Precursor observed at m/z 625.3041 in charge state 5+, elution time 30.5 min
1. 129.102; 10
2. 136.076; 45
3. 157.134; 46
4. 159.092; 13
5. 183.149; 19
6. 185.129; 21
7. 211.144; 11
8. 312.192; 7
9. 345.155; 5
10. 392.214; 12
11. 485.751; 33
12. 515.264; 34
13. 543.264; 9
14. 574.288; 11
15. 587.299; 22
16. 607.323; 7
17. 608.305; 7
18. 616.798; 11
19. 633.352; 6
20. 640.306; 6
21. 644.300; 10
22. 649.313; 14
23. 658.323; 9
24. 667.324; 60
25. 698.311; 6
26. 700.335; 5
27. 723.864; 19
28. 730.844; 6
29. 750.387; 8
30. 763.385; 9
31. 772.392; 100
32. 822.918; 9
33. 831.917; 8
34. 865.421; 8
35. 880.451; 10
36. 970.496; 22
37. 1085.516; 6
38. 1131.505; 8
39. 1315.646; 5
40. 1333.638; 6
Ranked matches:
- ALTGWVERGEESYTPITFDPTKHDTGSK (very likely, 90%)
Modifications: none | Formula: C138H208N36O47 | Error: -4.8 ppm | Matched intensity: 77% | Bond coverage: 12 of 27 | Protein match: DUF1800 domain-containing protein (Celly_1735, F0RBD7) | Protein's organism: Cellulophaga lytica | Residues the ladder does not order: A1-L2, T3-W5, V6-S12, D19-T21, H23-D24, T25-K28
What each peak is:
- y4, 392.21
- y6, 644.30
- y7, 772.39
- y10, 1085.52
- y10^2+, 543.26
- y11^2+, 616.80
- y12, 1333.64
- y12^2+, 667.32
- y13^2+, 723.86
- y14^3+, 515.26
- y15^2+, 822.92
- y23^3+, 865.42
- b2, 185.13
- b12^2+, 658.32
- y1-H2O, 129.10
- y14-H2O^2+, 763.39
- b12-H2O^2+, 649.31
- b13-H2O^2+, 730.84
- a2, 157.13
- internal PI-CO, 183.15
- internal PI, 211.14
- internal TPI, 312.19
- internal TGW, 345.16
- internal PITFD, 574.29
- imm. Y, 136.08
- imm. W, 159.09

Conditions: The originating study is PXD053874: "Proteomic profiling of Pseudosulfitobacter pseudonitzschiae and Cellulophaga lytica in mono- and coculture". Organisms in this study: Cellulophaga lytica and Pseudosulfitobacter pseudonitzschiae. Enzyme used for proteolysis: trypsin. Run on Orbitrap Exploris 480, fragmented with HCD.